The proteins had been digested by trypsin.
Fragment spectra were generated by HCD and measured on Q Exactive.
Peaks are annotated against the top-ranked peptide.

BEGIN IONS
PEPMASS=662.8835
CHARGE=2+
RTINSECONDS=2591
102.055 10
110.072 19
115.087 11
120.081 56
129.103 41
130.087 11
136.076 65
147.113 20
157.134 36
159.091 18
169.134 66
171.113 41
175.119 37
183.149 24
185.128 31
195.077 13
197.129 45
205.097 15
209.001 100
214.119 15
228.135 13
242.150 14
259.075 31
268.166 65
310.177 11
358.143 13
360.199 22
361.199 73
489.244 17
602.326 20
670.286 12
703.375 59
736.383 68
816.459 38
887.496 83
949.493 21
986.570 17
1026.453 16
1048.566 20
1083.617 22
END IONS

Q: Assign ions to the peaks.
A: E immonium 102.06 | b2 171.11 | y1 175.12 | b3 242.15 | int(APV) 268.17 | y4 360.20 | y5 489.24 | y6 602.33 | y7 703.38 | y8 816.46 | y9 887.50 | y10 986.57 | y11 1083.62

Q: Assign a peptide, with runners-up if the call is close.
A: LGAPVALTLEAGGR [0.99]

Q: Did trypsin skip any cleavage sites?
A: No site was missed.

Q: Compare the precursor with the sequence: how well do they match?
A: The calculated m/z equals 662.8828; accordingly, the error equals +1.1 ppm.